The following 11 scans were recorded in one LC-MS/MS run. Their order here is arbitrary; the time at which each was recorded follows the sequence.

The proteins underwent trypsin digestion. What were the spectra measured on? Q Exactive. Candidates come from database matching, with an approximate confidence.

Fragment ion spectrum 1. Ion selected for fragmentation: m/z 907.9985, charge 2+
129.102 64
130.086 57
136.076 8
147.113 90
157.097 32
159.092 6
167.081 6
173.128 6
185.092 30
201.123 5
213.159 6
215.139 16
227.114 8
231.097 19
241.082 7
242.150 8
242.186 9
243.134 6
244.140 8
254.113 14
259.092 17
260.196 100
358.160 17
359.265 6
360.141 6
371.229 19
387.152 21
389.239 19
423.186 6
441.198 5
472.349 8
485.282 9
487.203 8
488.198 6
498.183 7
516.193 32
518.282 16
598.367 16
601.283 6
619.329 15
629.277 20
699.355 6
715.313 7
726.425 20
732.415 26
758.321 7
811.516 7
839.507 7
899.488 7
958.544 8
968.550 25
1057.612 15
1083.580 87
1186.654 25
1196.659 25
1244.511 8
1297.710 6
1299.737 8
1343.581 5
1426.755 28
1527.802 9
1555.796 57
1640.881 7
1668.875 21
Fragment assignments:
129.102  y1-H2O
130.086  y1-NH3
147.113  y1
215.139  IT internal
227.114  b2-NH3
231.097  TE internal
241.082  EE-H2O internal
242.150  LQ internal
242.186  y2-H2O
243.134  LE internal
244.140  b2
259.092  EE internal
260.196  y2
358.160  LED internal
360.141  TEE internal
371.229  y3-H2O
389.239  y3
485.282  b4
518.282  y4
598.367  b5
619.329  y5
726.425  b6
732.415  y6
811.516  a7
839.507  b7
899.488  p-NH3^2+
968.550  b8
1083.580  b9
1196.659  b10
1297.710  b11
1426.755  b12
1527.802  a13
1555.796  b13
1640.881  a14
1668.875  b14
Putative peptide: SRLQIQLEDITEELK
How sure: confident
Could also be: none
RT (min): 84.3

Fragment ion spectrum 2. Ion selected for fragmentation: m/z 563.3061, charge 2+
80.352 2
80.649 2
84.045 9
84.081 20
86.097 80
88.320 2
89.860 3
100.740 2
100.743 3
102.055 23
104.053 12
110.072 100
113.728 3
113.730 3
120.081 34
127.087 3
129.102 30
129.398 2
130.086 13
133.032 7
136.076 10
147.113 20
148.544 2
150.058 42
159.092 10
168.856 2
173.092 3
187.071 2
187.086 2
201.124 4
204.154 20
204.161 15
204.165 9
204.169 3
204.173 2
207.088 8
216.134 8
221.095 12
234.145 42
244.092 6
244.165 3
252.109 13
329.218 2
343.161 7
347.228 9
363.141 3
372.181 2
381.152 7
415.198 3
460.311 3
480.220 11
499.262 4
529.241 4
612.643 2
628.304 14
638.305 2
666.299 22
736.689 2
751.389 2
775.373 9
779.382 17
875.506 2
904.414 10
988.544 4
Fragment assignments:
84.045  E-H2O immonium
84.081  K-NH3 immonium
86.097  L/I immonium
102.055  E immonium
110.072  H immonium
129.102  y1-H2O
130.086  y1-NH3
147.113  y1
159.092  W immonium
201.124  IS internal
216.134  y2-H2O
234.145  y2
244.092  NE internal
252.109  b2
329.218  y3-H2O
343.161  NEV internal
347.228  y3
363.141  b3-H2O
381.152  b3
415.198  EVW internal
460.311  y4
480.220  b4
529.241  NEVW internal
638.305  a5
666.299  b5
751.389  a6
779.382  b6
988.544  y8
Putative peptide: HNEVWIISK
How sure: confident
Could also be: none
Probable co-eluting peptide: QRVDEFEAM (2+, m/z 562.76): y1 150.058, y2 221.095, b4 499.262, b5 628.304, b6 775.373, b7 904.414
RT (min): 54.5

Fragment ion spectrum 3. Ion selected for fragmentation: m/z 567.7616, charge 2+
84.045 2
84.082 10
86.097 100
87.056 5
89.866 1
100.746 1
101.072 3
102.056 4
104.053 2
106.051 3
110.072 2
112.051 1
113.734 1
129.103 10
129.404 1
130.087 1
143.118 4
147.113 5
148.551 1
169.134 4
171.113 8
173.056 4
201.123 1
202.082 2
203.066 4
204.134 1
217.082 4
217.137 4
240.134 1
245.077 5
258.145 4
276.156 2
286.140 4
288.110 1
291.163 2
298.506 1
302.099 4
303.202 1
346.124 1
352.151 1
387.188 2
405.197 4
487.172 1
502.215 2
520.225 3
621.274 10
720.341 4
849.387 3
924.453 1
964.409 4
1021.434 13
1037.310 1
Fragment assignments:
84.045  E-H2O immonium
84.082  K-NH3 immonium
86.097  L/I immonium
102.056  E immonium
129.103  y1-H2O
130.087  y1-NH3
143.118  a2
147.113  y1
171.113  b2
173.056  GD internal
201.123  VT internal
217.082  TD internal
245.077  DE internal
258.145  a3
276.156  y2
286.140  b3
302.099  GDE internal
346.124  TDE internal
387.188  y3-H2O
405.197  y3
502.215  y4-H2O
520.225  y4
621.274  y5
720.341  y6
849.387  y7
964.409  y8
1021.434  y9
Putative peptide: IGDEVTDEEK
How sure: confident
Could also be: none
RT (min): 31.1

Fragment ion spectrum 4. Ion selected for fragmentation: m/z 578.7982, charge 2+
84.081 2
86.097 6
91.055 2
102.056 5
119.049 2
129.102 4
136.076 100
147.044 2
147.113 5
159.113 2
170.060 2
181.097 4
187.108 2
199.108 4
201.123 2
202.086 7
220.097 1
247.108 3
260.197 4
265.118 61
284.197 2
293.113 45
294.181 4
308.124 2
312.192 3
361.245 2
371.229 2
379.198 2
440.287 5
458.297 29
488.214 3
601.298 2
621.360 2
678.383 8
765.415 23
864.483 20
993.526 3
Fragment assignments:
84.081  K-NH3 immonium
86.097  L/I immonium
102.056  E immonium
129.102  y1-H2O
136.076  Y immonium
147.113  y1
159.113  VS-CO internal
181.097  PT-H2O internal
187.108  VS internal
199.108  PT internal
260.197  y2
265.118  a2
293.113  b2
294.181  PTI-H2O internal
308.124  SGY internal
312.192  PTI internal
361.245  y3
440.287  y4-H2O
458.297  y4
621.360  y5
678.383  y6
765.415  y7
864.483  y8
993.526  y9
Putative peptide: YEVSGYPTIK
How sure: confident
Could also be: none
RT (min): 53.4

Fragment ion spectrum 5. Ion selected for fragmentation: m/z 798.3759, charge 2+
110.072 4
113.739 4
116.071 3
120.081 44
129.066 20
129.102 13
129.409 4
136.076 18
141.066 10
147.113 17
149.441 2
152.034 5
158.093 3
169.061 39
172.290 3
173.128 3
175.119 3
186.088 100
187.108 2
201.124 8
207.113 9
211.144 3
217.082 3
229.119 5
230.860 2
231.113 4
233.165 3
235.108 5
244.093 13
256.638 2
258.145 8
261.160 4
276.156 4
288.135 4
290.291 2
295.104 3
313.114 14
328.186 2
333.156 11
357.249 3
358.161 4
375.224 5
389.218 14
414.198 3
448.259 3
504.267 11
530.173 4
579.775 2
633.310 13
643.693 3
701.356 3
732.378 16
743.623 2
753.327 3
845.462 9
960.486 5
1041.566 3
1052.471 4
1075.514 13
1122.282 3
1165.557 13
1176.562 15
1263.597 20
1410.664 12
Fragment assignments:
120.081  F immonium
129.102  y1-H2O
147.113  y1
158.093  a2
169.061  b2-NH3
186.088  b2
201.124  DL-CO internal
207.113  FS-CO internal
217.082  TD internal
229.119  DL internal
235.108  FS internal
258.145  y2-H2O
276.156  y2
328.186  DLV internal
333.156  b3
358.161  VEE internal
375.224  y3
504.267  y4
579.775  y10-H2O^2+
633.310  y5
732.378  y6
845.462  y7
960.486  y8
1075.514  y9
1176.562  y10
1263.597  y11
1410.664  y12
Putative peptide: GQFSTDDLVEEVEK
How sure: confident
Could also be: none
RT (min): 72.3

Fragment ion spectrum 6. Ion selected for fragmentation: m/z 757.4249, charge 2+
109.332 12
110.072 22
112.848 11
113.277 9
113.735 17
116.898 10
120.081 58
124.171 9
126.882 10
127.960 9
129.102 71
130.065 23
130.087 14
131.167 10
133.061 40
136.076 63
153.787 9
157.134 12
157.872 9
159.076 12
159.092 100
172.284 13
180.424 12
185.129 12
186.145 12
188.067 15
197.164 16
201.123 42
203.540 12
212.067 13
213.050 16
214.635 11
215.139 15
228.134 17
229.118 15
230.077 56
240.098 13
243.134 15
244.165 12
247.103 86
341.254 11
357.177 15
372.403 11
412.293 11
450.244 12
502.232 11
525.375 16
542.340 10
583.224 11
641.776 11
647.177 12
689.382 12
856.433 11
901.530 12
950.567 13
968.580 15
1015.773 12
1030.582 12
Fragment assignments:
133.061  y1
159.092  W immonium
230.077  y2-NH3
247.103  y2
341.254  b3
357.177  VEQ internal
412.293  b4
525.375  b5
950.567  b9-H2O
968.580  b9
Putative peptide: KVIAIVEQSWLNN
How sure: confident
Could also be: none
RT (min): 77.0

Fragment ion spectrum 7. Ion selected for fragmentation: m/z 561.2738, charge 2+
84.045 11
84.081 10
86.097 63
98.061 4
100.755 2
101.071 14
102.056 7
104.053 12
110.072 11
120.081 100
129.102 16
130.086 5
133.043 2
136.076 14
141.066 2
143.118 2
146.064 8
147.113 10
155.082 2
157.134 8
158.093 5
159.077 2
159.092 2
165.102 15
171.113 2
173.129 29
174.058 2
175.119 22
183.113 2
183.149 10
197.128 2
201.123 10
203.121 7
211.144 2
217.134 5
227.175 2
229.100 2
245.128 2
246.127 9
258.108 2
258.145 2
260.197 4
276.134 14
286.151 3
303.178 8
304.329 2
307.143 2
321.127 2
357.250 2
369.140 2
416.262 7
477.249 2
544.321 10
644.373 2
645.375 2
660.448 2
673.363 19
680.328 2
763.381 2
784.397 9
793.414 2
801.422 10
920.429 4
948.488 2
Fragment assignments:
84.045  E-H2O immonium
86.097  L/I immonium
101.071  Q immonium
102.056  E immonium
104.053  M immonium
120.081  F immonium
146.064  a1
158.093  y1-NH3
174.058  b1
175.119  y1
258.108  QE internal
276.134  FQ internal
286.151  y2-NH3
303.178  y2
321.127  b2
416.262  y3
544.321  y4
673.363  y5
784.397  y6-NH3
801.422  y6
948.488  y7
Putative peptide: (+42.01)-MFQEQIQR
How sure: confident
Could also be: none
RT (min): 65.4

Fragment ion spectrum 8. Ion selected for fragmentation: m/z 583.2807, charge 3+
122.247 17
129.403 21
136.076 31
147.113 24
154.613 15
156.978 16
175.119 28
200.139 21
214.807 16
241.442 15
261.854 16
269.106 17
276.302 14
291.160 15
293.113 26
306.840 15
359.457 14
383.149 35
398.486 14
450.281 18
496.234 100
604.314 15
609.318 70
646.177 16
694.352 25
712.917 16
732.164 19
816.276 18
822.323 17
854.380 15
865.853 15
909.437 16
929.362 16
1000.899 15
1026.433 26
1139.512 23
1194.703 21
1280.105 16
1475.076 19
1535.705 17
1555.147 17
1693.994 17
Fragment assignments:
147.113  y1
269.106  b2
383.149  b3
450.281  y3
496.234  b4
609.318  b5
694.352  y5
854.380  y6
1026.433  y8
1139.512  y9
Putative peptide: HMNIILGDC(+57.02)DEFRK
How sure: confident
Could also be: none
RT (min): 58.1

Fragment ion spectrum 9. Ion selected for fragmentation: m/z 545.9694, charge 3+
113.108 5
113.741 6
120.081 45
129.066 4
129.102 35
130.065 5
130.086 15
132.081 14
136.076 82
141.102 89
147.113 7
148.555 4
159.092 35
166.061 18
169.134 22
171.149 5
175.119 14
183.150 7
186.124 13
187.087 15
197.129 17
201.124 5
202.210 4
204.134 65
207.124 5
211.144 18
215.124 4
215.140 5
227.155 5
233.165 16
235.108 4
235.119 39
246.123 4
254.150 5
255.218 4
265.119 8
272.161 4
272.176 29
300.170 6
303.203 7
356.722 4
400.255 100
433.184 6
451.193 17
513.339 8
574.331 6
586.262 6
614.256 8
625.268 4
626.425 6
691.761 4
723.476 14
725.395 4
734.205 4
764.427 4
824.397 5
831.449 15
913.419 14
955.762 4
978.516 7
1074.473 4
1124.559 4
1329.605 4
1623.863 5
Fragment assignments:
129.102  y1-H2O
130.086  y1-NH3
136.076  Y immonium
147.113  y1
159.092  W immonium
169.134  PV-CO internal
183.150  PL-CO internal
186.124  y2-H2O
197.129  PV internal
204.134  y2
207.124  PH-CO internal
211.144  PL internal
235.119  PH internal
254.150  PVG internal
272.176  a2
300.170  b2
303.203  y3
400.255  y4
451.193  PHSE internal
513.339  y5
614.256  PHSEY internal
626.425  y6
723.476  y7
913.419  b7
Putative peptide: IWPHSEYPLIPVGK
How sure: confident
Could also be: none
RT (min): 74.3

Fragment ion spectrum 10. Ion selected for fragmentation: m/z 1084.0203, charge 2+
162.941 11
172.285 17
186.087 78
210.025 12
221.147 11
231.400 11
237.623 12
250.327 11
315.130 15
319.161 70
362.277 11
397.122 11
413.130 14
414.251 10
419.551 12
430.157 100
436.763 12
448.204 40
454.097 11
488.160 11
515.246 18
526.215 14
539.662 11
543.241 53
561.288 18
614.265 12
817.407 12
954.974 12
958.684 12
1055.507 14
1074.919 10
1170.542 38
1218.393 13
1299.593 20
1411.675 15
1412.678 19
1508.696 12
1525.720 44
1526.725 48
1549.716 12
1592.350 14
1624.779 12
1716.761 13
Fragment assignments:
186.087  b2
315.130  b3
319.161  y3
413.130  b4-NH3
430.157  b4
448.204  y4
515.246  a5
526.215  b5-NH3
543.241  b5
561.288  y5
817.407  y7
1055.507  y9
1170.542  y10
1411.675  y12
1412.678  y12 iso1
1508.696  y13-NH3
1525.720  y13
1526.725  y13 iso1
1624.779  y14
Putative peptide: ANEDIVNLQDHTQQLEGDK
How sure: confident
Could also be: none
RT (min): 57.3

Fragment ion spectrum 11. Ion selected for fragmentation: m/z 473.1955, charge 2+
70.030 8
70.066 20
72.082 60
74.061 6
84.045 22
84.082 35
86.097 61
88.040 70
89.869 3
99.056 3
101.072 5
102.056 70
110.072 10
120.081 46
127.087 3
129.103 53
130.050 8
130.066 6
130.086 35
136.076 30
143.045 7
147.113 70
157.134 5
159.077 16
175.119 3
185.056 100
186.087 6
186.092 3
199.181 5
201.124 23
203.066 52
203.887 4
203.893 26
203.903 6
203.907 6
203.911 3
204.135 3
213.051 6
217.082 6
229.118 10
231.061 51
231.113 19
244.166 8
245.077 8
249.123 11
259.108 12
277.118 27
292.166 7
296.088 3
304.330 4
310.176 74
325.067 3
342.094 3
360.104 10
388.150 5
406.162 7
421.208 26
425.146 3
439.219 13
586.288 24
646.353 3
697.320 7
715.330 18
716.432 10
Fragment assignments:
84.045  E-H2O immonium
84.082  K-NH3 immonium
88.040  a1
102.056  E immonium
120.081  F immonium
129.103  y1-H2O
130.086  y1-NH3
136.076  Y immonium
147.113  y1
203.066  a2
213.051  b2-H2O
217.082  DE-CO internal
231.061  b2
245.077  DE internal
249.123  EF-CO internal
259.108  EF-H2O internal
277.118  EF internal
292.166  y2-H2O
310.176  y2
342.094  b3-H2O
360.104  b3
388.150  EFE-H2O internal
406.162  EFE internal
421.208  y3-H2O
439.219  y3
586.288  y4
697.320  y5-H2O
715.330  y5
Putative peptide: DDEFEYK
How sure: confident
Could also be: none
RT (min): 41.2